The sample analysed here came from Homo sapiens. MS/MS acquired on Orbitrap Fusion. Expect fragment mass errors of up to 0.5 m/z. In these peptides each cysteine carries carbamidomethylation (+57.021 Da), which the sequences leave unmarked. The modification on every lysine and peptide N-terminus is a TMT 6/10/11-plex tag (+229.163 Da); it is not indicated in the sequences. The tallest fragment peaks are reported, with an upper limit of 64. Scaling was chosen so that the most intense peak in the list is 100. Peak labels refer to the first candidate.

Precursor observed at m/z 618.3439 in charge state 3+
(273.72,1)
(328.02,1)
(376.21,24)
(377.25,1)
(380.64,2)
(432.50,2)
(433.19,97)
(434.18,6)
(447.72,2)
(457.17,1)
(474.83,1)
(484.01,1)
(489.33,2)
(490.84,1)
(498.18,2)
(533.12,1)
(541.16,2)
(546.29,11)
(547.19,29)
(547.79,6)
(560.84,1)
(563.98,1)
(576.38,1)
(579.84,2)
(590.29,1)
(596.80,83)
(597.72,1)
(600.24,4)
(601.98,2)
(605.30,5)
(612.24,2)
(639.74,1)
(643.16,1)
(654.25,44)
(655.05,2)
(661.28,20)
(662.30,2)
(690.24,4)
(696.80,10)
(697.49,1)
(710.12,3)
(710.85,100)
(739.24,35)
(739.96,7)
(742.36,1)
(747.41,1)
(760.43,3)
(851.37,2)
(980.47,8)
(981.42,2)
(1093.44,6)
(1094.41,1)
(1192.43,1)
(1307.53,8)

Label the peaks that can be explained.
y1 +K: 376.21
y2 +G: 433.19
y3 +I: 546.29
y4 +D: 661.28
y5 +V: 760.43
b6: 851.37
b7 +E: 980.47
b8 +L: 1093.44
b8^2: 547.19
b9^2 +V: 596.80
b10 +D: 1307.53
b11^2 +I: 710.85
b12^2 +G: 739.24
b10-H3PO4^2: 605.30
b12-H3PO4^2: 690.24
b10^2 or b5-H3PO4: 654.25
prec-H2O^3: 612.24
y1 13C: 377.25
y2 13C: 434.18
y4 13C: 662.30
b7 13C: 981.42

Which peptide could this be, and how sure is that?
1) QLGGS(ph)VELVDIGK [0.99]

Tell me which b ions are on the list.
b6, b7, b8, b9, b10, b11 and b12.